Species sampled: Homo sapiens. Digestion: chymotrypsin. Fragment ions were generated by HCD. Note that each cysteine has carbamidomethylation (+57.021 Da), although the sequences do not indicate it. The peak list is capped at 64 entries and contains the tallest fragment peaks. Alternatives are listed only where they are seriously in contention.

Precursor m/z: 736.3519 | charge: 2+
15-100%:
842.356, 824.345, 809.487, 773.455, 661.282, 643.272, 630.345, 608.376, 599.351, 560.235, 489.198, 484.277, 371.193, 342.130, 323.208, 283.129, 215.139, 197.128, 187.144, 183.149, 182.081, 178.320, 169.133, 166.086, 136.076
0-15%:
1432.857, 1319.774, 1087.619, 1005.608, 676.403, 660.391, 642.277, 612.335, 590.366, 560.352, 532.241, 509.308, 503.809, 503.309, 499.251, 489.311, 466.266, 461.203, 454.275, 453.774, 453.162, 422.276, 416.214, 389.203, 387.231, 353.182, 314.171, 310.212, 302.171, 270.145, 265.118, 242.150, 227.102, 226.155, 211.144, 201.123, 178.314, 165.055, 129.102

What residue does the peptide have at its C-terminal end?
Tyrosine [Y].

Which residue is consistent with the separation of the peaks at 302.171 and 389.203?
Taking the difference yields 87.032, in agreement with serine (S), residue mass 87.032.

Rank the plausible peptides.
1) TISSLQPEDFATY (prob. 99%)

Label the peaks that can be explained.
{"136.076": "imm. Y", "182.081": "y(1)", "187.144": "a(2)", "197.128": "b(2)-H2O", "215.139": "b(2)", "265.118": "y(2)-H2O", "283.129": "y(2)", "302.171": "b(3)", "342.130": "PED internal", "371.193": "b(4)-H2O", "389.203": "b(4)", "416.214": "SSLQ internal", "484.277": "b(5)-H2O", "489.198": "PEDF internal", "560.235": "PEDFA internal", "612.335": "b(6)-H2O", "630.345": "b(6)", "661.282": "PEDFAT internal", "824.345": "y(7)-H2O", "842.356": "y(7)"}

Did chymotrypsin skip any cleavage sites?
Missed cleavage count: 2; located after L5 and F10.

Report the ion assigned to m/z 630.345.
You are looking at b(6) at m/z 630.345, which corresponds to the first 6 residues (TISSLQ), charge 1+.

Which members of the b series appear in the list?
b2, b3, b4 and b6.

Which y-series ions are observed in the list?
y1, y2 and y7.